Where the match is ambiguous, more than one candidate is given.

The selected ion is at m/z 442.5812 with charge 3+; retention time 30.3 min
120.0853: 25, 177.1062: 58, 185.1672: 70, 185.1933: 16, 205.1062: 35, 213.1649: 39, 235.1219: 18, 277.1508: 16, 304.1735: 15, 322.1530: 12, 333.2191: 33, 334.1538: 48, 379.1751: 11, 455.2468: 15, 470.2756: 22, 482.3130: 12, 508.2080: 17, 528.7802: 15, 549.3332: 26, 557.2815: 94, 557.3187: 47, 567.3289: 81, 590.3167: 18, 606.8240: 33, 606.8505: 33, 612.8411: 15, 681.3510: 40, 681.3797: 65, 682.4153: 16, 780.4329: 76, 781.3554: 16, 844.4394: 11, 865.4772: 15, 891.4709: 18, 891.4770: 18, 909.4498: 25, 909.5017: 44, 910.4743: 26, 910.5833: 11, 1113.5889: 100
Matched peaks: 185.17 -> a2, 213.16 -> b2, 235.12 -> internal PH, 304.17 -> internal VGF, 322.15 -> internal PHS, 333.22 -> y3, 455.25 -> y8^2+, 470.28 -> y4, 528.78 -> y9^2+, 549.33 -> y5-18, 557.28 -> y10^2+, 567.33 -> y5, 590.32 -> b11^2+, 606.82 -> y11^2+, 681.38 -> y6, 780.43 -> y7, 891.47 -> y8-18, 909.50 -> y8, 1113.59 -> y10
Shortlist:
- IVGFEVNPHSVK (0.99)
Modified residues: none
Molecular formula: C61H96N16O17
Theoretical neutral mass: 1324.7139 Da
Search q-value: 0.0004
Order not shown by the fragments: S10-V11

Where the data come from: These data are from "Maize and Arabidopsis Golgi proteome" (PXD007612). The study covers Arabidopsis thaliana and Zea mays. The proteins had been digested by trypsin. The peptides were measured on TripleTOF 5600.